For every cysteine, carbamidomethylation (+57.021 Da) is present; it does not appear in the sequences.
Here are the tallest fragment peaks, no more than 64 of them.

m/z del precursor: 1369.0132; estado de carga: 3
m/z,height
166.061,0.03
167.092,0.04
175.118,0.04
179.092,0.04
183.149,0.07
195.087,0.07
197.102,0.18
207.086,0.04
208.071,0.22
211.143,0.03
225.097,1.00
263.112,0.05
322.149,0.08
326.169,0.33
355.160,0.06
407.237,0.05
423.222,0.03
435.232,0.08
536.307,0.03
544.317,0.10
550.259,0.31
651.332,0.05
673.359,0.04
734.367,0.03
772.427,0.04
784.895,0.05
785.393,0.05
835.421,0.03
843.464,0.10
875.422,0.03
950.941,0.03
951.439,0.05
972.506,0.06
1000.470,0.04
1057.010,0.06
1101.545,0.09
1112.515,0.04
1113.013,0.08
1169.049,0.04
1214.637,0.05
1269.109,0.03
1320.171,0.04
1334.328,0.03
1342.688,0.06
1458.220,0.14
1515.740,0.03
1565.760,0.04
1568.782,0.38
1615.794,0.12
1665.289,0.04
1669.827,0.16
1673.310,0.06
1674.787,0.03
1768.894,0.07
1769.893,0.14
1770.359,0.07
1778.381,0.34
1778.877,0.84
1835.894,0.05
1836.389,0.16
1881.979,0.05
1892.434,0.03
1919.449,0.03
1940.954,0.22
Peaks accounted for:
175.118	y1
544.317	y5
673.359	y6
772.427	y7
843.464	y8
972.506	y9
1101.545	y10
1214.637	y11
1342.688	y12
1568.782	y14
784.895	y14^2+
1669.827	y15
835.421	y15^2+
1768.894	y16
1881.979	y17
1320.171	y24^2+
1458.220	y26^2+
1515.740	y27^2+
1615.794	y29^2+
1673.310	y30^2+
1778.381	y32^2+
1835.894	y33^2+
1892.434	y34^2+
1940.954	y35^2+
225.097	b2
322.149	b3
435.232	b4
550.259	b5
875.422	b8
1112.515	b20^2+
1169.049	b21^2+
1269.109	b23^2+
207.086	b2-18
197.102	a2
407.237	a4
183.149	internal PL-28
211.143	internal PL
326.169	internal PLD
355.160	internal PEQ
423.222	internal PLDP
536.307	internal PLDPI
651.332	internal PLDPID
785.393	y14^2+ iso1
1113.013	b20^2+ iso1
1769.893	y16 iso1
1778.877	y32^2+ iso1
1836.389	y33^2+ iso1
Proposed peptide: SHPLDPIDTVDFERECGVGVIVTPEQIEEAVEAAINR
Confidence: 0.99
Modifications: only the fixed ones
Elemental formula: C177H282N48O62S
Monoisotopic mass: 4104.0110 Da
Share of listed intensity explained: 87%
Stretches of unproven order: S1-H2, P6-I7, T9-V10, F12-E13, R14-V20, P24-E25, A33-N36

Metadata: The specimen is from Homo sapiens. Digestion: trypsin. Peptide fragmentation: HCD.